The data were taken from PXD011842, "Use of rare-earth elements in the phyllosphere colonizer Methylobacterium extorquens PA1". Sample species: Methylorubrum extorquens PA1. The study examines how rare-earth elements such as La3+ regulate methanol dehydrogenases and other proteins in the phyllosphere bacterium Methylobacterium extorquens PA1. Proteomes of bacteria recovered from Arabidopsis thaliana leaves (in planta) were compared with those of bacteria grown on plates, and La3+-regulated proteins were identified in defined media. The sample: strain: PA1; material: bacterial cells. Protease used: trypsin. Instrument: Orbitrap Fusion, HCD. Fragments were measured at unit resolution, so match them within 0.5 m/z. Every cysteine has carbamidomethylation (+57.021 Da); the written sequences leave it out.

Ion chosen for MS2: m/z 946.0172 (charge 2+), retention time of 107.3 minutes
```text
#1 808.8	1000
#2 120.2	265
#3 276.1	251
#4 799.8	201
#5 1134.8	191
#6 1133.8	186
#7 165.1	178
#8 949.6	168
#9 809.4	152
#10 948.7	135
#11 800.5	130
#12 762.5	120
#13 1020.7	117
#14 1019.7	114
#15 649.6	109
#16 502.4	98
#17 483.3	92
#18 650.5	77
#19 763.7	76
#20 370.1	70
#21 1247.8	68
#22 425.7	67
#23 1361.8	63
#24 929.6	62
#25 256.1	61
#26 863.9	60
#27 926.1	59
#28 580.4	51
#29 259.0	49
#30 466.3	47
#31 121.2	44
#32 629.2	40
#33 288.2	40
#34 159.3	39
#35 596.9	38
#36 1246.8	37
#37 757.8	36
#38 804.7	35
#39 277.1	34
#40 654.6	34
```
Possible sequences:
1. FQPGTNLNAWLFTILR | 99%
Molecular formula: C90H135N23O22; Error: +2.5 ppm; Share of listed intensity explained: 52%; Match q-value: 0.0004; Precursor neutral mass: 1890.020 Da; Stretches of unproven order: F1-Q2, P3-N6, T13-I14, L15-R16
Peak identities:
ion	m/z
imm. W	159.3
b2-NH3	259.0
b2	276.1
y2	288.2
y4	502.4
y5	649.6
y6	762.5
y14-H2O 2+	799.8
y14 2+	808.8
y7	948.7
y8	1019.7
y9	1133.8
y10	1246.8
a12	1361.8